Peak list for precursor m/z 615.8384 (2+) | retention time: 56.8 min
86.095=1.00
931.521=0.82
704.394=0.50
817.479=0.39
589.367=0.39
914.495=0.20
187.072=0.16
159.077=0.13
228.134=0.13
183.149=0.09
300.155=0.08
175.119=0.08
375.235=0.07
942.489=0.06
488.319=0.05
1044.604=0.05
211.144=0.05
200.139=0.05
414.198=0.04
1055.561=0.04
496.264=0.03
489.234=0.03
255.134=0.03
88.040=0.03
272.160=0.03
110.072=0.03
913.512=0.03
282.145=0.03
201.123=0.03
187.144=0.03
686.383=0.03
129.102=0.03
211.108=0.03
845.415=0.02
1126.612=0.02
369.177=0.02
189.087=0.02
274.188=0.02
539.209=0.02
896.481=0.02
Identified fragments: y1 +R = 175.119, y2 +V = 274.188, y3 +T = 375.235, y4 +L = 488.319, y5 +T = 589.367, y6 +D = 704.394, y7 +L = 817.479, y8 +N = 931.521, y9 +I = 1044.604, b2 +DA = 187.072, b3 +I = 300.155, b4 +N = 414.198, y6-18 = 686.383, y8-18 = 913.512, y8-17 = 914.495, b3-18 = 282.145, a1 = 88.040, a2 = 159.077, a3 = 272.160, int(IN-28) = 200.139, int(TV) = 201.123, int(IN) = 228.134, imm L/I = 86.095
Top candidate: DAINLDTLTVR [99%]
Explained intensity: 88%
Bond coverage: 9 of 10
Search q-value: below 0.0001
Protein's organism: Schistosoma mansoni
Neutral mass: 1229.662 Da

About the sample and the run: Organism of origin: Schistosoma mansoni. Experimental condition: material: esophageal fragment; time: adult, 45 days after mouse infection. The peptides come from proteins digested with trypsin.